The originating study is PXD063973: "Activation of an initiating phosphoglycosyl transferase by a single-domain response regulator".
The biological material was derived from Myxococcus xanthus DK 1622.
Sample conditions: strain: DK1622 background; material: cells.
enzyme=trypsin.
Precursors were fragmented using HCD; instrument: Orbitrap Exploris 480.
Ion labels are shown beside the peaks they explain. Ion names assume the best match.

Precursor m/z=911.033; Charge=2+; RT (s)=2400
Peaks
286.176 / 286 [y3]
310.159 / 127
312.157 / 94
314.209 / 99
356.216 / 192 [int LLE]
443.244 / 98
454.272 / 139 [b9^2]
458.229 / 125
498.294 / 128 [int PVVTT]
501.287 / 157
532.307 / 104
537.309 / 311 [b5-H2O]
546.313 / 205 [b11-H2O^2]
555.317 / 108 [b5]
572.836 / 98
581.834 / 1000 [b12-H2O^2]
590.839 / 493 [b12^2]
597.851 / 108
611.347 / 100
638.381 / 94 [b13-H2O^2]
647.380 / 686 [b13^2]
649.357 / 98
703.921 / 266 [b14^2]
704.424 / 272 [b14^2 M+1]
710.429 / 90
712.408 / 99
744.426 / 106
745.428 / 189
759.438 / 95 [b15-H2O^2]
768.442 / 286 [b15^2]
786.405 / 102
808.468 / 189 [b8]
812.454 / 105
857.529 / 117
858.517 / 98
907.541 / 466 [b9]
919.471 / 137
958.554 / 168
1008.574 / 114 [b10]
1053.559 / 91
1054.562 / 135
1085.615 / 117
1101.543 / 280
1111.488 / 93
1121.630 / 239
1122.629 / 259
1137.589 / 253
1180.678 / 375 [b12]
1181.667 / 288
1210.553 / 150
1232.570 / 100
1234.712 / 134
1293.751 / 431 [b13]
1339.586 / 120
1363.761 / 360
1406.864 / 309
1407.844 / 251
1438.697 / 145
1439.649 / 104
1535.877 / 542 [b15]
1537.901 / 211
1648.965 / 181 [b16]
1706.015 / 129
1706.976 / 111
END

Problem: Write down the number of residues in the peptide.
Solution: 18 residues long.

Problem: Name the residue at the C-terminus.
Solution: P, proline.

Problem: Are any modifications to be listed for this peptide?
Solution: None to report.

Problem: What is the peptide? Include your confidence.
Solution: LRLDGGPVVTTALLELGP
Assignment confidence: very likely

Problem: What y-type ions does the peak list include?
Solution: y3.

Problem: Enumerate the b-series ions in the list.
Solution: b5, b8, b9, b10, b12, b13, b14, b15 and b16.

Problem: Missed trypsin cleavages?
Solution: 1, on the C-terminal side of R2.